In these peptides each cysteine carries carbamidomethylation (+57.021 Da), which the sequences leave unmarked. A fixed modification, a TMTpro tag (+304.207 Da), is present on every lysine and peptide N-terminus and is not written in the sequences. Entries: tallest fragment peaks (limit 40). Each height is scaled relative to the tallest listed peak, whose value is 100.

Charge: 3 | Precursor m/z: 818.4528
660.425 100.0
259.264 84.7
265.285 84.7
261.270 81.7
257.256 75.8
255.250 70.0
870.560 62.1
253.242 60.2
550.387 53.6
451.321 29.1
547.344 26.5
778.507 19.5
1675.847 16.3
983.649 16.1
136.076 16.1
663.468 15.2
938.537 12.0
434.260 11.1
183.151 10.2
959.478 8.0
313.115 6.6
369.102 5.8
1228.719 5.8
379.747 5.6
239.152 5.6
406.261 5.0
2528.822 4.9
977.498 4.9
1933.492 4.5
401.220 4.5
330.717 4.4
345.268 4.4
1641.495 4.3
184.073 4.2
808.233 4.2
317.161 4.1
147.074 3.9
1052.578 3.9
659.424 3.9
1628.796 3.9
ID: EILPLIEDSSNCDIVK
Posterior probability: 99%
Not ruled out: none in contention
Modified residues: only the fixed ones; Precursor mass error: -0.6 ppm; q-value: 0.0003
Marked peaks: 406.261 a1; 434.260 b1; 451.321 y1; 547.344 b2; 550.387 y2; 660.425 b3; 663.468 y3; 778.507 y4; 870.560 b5; 938.537 y5; 983.649 b6; 1052.578 y6; 1675.847 b12

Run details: The sample originates from Cricetulus griseus. Proteins were subjected to digestion with trypsin. Acquisition instrument: timsTOF Pro.